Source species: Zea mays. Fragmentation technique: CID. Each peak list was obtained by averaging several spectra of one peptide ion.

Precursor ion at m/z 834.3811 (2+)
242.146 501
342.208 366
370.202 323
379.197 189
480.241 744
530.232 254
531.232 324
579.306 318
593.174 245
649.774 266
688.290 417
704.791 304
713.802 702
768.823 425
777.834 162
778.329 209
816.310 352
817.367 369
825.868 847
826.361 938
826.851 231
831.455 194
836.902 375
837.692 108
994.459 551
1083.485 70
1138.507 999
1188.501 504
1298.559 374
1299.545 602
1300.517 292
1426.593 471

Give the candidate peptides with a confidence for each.
LQGAC(cam)GSC(cam)PASVTTMK [firm, 99%]

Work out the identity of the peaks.
1138.507 (y11); 826.361 (p-NH3 2+ isotope); 825.868 (p-NH3 2+); 480.241 (y4); 713.802 (y14 2+); 994.459 (y9); 1188.501 (b12); 242.146 (b2); 1426.593 (y14); 768.823 (y15-H2O 2+); 1298.559 (y12); 342.208 (a4); 816.310 (b8-H2O); 370.202 (b4); 579.306 (y5); 704.791 (y14-H2O 2+); 649.774 (y12 2+); 530.232 (b5); 826.851 (p-NH3 2+ 2nd isotope); 778.329 (y15 2+ isotope); 379.197 (y3); 777.834 (y15 2+)

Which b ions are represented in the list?
b2, b4, b5 and b12.

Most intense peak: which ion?
What appears at m/z 1138.507 is y11, namely the last 11 residues (GSCPASVTTMK), charge 1+.